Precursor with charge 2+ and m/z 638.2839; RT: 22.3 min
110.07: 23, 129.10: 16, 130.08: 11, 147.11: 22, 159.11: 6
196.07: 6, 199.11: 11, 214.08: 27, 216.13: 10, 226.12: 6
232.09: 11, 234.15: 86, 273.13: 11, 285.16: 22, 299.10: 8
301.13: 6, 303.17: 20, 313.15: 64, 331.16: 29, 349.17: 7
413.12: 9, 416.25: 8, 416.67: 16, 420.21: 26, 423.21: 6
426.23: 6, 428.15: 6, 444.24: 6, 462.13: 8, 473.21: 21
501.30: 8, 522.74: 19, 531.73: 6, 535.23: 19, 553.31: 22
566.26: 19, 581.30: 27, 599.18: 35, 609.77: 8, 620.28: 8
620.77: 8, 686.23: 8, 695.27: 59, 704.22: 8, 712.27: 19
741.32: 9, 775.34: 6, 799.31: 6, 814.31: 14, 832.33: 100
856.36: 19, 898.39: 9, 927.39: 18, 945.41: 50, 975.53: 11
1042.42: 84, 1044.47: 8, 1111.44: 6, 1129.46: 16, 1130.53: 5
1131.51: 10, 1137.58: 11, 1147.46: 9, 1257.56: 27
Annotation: y7 = 832.33, y2 = 234.15, b10 = 1042.42, b4-H2O = 313.15, y6 = 695.27, y8 = 945.41, b4 = 331.16, b6 = 581.30, b3-H2O = 214.08, y4 = 420.21, Imm-H = 110.07, y1 = 147.11, a6 = 553.31, y8²⁺ = 473.21, a4 = 303.17, y9²⁺ = 522.74, y10²⁺ = 566.26, y5 = 535.23, b8 = 856.36, b9 = 927.39, y7²⁺ = 416.67, b11 = 1129.46, y1-H2O = 129.10, y7-H2O = 814.31, y1-NH3 = 130.08, b3 = 232.09, y2-H2O = 216.13, y10 = 1131.51, b7 = 741.32, y11²⁺ = 609.77, y9 = 1044.47, y3 = 349.17, b5-H2O = 426.23, b5 = 444.24, b11-H2O = 1111.44
Proposed peptides:
1) GSSVIHC(+57.02)DADSK (99%)
Formula: C50H82N16O21S | Calculated monoisotopic mass: 1274.5561 Da | Precursor mass error: -2.2 ppm | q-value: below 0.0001 | Order not fixed by the main ion series: none

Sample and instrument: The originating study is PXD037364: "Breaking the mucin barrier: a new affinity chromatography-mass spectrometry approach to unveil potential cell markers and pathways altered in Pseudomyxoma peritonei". Organisms in this study: Homo sapiens and Trypanosoma cruzi cruzi. The enzyme used for digestion was trypsin. The instrument in this experiment was TripleTOF 6600.